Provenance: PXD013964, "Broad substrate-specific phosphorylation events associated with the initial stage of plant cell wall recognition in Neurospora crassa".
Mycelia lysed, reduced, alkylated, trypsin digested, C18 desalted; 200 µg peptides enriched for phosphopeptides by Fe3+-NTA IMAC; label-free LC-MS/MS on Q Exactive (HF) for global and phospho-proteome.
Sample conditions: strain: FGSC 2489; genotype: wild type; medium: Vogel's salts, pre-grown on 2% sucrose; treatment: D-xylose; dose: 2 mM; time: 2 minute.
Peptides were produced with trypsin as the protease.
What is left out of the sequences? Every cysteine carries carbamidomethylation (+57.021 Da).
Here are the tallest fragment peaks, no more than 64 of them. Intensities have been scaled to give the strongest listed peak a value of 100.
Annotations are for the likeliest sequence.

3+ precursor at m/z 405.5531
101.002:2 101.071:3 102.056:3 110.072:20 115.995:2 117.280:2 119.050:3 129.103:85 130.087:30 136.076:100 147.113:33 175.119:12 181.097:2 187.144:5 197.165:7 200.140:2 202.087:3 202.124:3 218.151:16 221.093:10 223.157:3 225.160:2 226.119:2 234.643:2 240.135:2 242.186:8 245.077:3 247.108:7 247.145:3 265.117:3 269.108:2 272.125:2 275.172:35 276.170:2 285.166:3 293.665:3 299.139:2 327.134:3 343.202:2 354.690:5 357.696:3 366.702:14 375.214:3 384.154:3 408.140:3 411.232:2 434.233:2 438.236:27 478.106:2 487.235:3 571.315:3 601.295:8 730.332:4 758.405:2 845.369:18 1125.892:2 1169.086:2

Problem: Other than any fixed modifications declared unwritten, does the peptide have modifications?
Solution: No reportable modification.

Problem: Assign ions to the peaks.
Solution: {"102.056": "immonium E", "129.103": "y1-H2O", "130.087": "y1-NH3", "136.076": "immonium Y", "147.113": "y1", "200.140": "y2-H2O", "218.151": "y2", "221.093": "internal YG", "225.160": "b2-NH3", "234.643": "b4-NH3++", "242.186": "b2", "245.077": "internal DE", "275.172": "y3", "299.139": "internal YY-CO", "327.134": "internal YY", "384.154": "internal YYG", "408.140": "internal DEY", "438.236": "y4", "487.235": "y8++", "601.295": "y5", "845.369": "y7"}

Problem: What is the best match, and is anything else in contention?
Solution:
* KLKDEYYGAK: 0.99

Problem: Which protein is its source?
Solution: Nuclear segregation protein (NCU05304, Q7S8Z6), residues 244 to 253.